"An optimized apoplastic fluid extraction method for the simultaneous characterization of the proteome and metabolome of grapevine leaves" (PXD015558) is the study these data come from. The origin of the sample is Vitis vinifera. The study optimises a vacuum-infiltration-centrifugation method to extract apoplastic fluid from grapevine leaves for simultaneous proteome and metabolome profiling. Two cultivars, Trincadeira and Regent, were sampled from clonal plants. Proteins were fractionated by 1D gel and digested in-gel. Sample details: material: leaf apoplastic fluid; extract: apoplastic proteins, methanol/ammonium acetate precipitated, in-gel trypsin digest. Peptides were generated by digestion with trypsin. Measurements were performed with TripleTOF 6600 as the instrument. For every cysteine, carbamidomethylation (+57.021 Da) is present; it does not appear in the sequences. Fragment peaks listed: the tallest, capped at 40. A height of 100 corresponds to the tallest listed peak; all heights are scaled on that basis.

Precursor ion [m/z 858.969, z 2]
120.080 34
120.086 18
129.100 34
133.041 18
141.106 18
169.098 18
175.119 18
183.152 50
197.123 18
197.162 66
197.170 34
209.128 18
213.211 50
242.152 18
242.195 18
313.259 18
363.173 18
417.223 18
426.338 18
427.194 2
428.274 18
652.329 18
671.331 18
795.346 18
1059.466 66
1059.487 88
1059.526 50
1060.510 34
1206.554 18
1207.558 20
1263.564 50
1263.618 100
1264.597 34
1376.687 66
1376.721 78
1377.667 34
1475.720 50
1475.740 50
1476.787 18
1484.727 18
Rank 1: KIVLGFPFYGYAWR (confidence 95%) or KLVLGFPFYGYAWR (confidence 5%)
The sequence fits with Ile and with Leu.
Elemental formula: C88H121N19O17
Calculated mass: 1715.9188 Da
Intensity explained: 33%
Bonds covered: 7 of 13
Measured neutral mass: 1715.923 Da
Peaks accounted for for the first candidate: 1263.618 (y10); 1059.487 (y8); 1376.687 (y11); 1475.740 (y12); 120.080 (imm F); 1207.558 (y9 iso1); 175.119 (y1); 242.195 (b2); 313.259 (a3); 652.329 (y5); 1206.554 (y9)